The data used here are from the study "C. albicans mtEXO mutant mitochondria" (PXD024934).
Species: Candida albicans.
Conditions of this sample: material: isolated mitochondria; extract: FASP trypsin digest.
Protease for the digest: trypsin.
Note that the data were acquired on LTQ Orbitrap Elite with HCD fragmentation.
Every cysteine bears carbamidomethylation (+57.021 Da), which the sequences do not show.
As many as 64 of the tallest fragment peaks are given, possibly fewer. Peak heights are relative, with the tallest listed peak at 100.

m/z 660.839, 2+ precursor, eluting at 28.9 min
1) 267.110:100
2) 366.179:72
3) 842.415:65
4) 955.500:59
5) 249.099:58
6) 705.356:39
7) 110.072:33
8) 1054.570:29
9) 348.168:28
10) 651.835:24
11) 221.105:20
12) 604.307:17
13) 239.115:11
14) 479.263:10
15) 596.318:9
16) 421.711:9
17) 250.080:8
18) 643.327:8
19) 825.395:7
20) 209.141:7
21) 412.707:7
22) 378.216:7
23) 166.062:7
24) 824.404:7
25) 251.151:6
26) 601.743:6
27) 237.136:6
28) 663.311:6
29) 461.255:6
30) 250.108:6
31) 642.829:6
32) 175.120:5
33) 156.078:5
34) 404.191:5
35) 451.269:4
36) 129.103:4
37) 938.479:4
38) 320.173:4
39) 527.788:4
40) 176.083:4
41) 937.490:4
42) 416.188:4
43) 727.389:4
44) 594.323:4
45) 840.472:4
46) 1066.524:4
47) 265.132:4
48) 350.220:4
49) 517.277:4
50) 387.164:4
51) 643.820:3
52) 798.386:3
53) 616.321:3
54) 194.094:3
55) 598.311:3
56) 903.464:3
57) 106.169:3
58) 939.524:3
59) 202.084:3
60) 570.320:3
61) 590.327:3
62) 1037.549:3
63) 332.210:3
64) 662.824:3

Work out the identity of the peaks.
404.191 y(3), 517.277 y(4), 604.307 y(5), 705.356 y(6), 842.415 y(7), 421.711 y(7)++, 955.500 y(8), 1054.570 y(9), 527.788 y(9)++, 596.318 y(10)++, 267.110 b(2), 366.179 b(3), 479.263 b(4), 616.321 b(5), 594.323 b(10)++, 387.164 y(3)-NH3, 824.404 y(7)-H2O, 825.395 y(7)-NH3, 412.707 y(7)-H2O++, 937.490 y(8)-H2O, 938.479 y(8)-NH3, 1037.549 y(9)-NH3, 249.099 b(2)-H2O, 348.168 b(3)-H2O, 461.255 b(4)-H2O, 598.311 b(5)-H2O, 239.115 a(2), 451.269 a(4), 651.835 parent-H2O++, 209.141 int. HV-CO, 237.136 int. HV, 251.151 int. LH, 350.220 int. HVL, 110.072 Imm-H

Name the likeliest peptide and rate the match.
EHVLHTSINRD (prob. 0.99)

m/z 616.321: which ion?
The peak at m/z 616.321 belongs to b(5), i.e. the first 5 residues (EHVLH), charge 1+.